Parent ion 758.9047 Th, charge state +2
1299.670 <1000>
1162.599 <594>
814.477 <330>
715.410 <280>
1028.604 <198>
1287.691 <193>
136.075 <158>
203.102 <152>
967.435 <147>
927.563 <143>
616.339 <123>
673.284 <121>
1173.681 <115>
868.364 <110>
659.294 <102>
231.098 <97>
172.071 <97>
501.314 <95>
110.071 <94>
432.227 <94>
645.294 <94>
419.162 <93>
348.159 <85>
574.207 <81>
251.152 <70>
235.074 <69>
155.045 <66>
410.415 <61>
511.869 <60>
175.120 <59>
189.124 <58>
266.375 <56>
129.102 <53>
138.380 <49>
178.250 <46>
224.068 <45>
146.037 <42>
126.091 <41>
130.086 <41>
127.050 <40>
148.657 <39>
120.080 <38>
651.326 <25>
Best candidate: TENGSTLVVDVNLR (99%)
Modifications: none
Formula: C63H109N19O24
Precursor mass error: +3.7 ppm
Explained intensity: 27%
Backbone bonds with an ion: 8 of 13
Protein match: NAD kinase (nadK, P65776)
Residues: 128-141
Taxon: Staphylococcus aureus
Order not fixed by the main ion series: T1-E2, N3-S5, V11-L13
Annotation: y1 (175.120); a2 (203.102); b2 (231.098); y4 (501.314); y5 (616.339); y6 (715.410); y7 (814.477); y8 (927.563); y9 (1028.604)

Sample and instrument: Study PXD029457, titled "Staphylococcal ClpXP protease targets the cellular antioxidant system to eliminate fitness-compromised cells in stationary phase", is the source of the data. The sample was taken from Staphylococcus aureus. Digestion: trypsin. Acquisition was done on Orbitrap Fusion Lumos.